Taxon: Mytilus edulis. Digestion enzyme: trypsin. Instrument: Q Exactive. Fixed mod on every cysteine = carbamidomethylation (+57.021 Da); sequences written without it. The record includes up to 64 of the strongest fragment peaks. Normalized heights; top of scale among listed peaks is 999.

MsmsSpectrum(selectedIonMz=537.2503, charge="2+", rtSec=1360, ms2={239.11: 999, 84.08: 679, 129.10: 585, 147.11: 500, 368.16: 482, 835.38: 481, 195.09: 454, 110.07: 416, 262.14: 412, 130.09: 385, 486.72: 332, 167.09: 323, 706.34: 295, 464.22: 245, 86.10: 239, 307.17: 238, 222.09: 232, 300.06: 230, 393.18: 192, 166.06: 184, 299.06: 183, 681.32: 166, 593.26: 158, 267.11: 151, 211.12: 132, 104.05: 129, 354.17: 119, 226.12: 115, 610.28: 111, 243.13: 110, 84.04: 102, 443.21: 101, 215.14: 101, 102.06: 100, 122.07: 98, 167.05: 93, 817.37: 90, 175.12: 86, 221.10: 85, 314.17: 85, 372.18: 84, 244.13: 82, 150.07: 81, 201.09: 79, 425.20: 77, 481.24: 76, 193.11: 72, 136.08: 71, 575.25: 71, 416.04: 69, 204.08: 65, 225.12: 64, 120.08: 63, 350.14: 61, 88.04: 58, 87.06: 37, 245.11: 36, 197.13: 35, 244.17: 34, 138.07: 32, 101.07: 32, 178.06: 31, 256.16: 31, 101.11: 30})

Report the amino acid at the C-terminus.
K = lysine.

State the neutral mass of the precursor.
Take the m/z, subtract 1.00728, multiply what remains by 2, and you get 1072.486 Da.

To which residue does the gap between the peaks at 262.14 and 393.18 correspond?
Here the gap is 131.04, a match for methionine (M) with its residue mass of 131.04.

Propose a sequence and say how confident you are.
THEIEAMDK
Estimated probability: 99%

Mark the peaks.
{"84.04": "immonium E-H2O", "84.08": "immonium K-NH3", "86.10": "immonium L/I", "88.04": "immonium D", "101.11": "immonium K", "102.06": "immonium E", "104.05": "immonium M", "110.07": "immonium H", "129.10": "y1-H2O", "130.09": "y1-NH3", "147.11": "y1", "201.09": "internal EA", "211.12": "a2", "215.14": "internal EI-CO", "221.10": "b2-H2O", "225.12": "internal EI-H2O", "239.11": "b2", "243.13": "internal EI", "244.13": "y2-H2O", "245.11": "y2-NH3", "262.14": "y2", "267.11": "internal HE", "314.17": "internal IEA", "350.14": "b3-H2O", "354.17": "internal EIE-H2O", "368.16": "b3", "372.18": "internal EIE", "393.18": "y3", "443.21": "internal EIEA", "464.22": "y4", "481.24": "b4", "486.72": "y8++", "575.25": "y5-H2O", "593.26": "y5", "610.28": "b5", "681.32": "b6", "706.34": "y6", "817.37": "y7-H2O", "835.38": "y7"}